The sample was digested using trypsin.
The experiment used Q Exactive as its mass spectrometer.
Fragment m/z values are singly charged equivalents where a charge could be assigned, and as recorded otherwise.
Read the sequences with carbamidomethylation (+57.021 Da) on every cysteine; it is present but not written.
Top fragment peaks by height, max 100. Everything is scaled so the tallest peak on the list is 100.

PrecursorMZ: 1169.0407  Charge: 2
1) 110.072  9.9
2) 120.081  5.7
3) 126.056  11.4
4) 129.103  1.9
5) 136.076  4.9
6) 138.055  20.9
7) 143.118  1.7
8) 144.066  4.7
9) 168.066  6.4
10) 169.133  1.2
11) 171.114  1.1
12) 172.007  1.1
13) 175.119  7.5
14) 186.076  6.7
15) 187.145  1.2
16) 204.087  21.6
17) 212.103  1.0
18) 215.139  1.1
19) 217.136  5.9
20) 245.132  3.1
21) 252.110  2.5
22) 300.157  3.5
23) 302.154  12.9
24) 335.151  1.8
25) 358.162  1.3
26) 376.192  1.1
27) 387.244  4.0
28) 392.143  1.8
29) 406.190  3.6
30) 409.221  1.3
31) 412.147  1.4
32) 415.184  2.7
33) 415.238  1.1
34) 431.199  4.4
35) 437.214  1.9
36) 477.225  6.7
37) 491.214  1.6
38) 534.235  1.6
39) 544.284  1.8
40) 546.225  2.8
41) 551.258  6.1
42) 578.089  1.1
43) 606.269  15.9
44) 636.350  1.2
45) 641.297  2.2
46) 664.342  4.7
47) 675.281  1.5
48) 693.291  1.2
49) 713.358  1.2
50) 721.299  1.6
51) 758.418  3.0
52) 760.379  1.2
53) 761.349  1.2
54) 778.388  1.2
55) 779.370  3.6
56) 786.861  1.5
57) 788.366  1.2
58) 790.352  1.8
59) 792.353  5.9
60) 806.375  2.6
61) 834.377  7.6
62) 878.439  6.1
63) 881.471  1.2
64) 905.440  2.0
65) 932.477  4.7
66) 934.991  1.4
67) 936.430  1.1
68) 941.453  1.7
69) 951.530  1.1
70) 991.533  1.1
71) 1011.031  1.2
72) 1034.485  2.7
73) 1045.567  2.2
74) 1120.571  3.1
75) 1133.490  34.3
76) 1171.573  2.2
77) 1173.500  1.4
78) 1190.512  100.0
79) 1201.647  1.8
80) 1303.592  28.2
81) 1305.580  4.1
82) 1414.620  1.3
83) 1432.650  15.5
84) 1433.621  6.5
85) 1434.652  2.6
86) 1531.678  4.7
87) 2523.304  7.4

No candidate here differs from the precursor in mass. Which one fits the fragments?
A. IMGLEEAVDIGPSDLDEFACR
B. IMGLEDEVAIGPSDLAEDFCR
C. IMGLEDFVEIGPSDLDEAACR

The answer is C.

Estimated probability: 0.99
Peak labels: y11 at 1190.512; y10 at 1133.490; y12 at 1303.592; y5 at 606.269; y13 at 1432.650; b3 at 302.154; y7 at 834.377; y1 at 175.119; y4 at 477.225; a2 at 217.136; F immonium at 120.081; int. MGLE at 431.199; a4 at 387.244; y3 at 406.190; int. GLE at 300.157; b2 at 245.132; int. GLED at 415.184; b9 at 1034.485; b7 at 806.375; b6-H2O at 641.297; b8 at 905.440; int. EDF at 392.143; y2 at 335.151; b5 at 544.284; int. GL-CO at 143.118; int. EDFV at 491.214; y6 at 721.299; y11-NH3 at 1173.500; y13-H2O at 1414.620; int. LED at 358.162; b7-H2O at 788.366; b4 at 415.238; int. GL at 171.114